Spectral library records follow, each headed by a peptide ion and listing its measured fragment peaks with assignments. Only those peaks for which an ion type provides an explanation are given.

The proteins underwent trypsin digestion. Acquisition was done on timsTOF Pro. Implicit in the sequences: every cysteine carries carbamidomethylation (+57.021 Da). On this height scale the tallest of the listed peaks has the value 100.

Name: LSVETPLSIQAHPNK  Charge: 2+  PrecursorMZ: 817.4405
    316.149 (14) "internal-SVE"
    429.226 (68) "b4"
    495.260 (21) "y4"
    530.274 (58) "b5"
    694.354 (17) "y6"
    708.375 (13) "y13-18^2"
    717.378 (15) "y13^2"
    760.893 (12) "y14^2"
    807.443 (19) "y7"
    808.934 (18) "precursor-17^2"
    894.463 (15) "y8"
    1104.607 (100) "y10"
    1205.652 (29) "y11"
    1334.704 (25) "y12"
Conf.: very high

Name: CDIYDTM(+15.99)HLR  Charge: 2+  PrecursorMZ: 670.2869
    389.144 (56) "b3"
    524.250 (34) "y8-17^2"
    609.338 (44) "y5-64"
    673.339 (38) "y5"
    724.365 (42) "y6-64"
    788.359 (51) "y6"
    887.429 (39) "y7-64"
    951.417 (100) "y7"
    1052.375 (17) "b8"
    1064.506 (18) "y8"
    1179.552 (17) "y9"
Conf.: very high

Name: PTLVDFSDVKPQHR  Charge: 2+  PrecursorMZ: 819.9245
    440.233 (38) "y3"
    526.283 (31) "b5"
    537.285 (100) "y4"
    543.269 (30) "b10-17^2"
    665.376 (83) "y5"
    764.445 (99) "y6"
    771.400 (52) "y13^2"
    811.404 (33) "precursor-17^2"
    966.506 (47) "y8"
Conf.: very high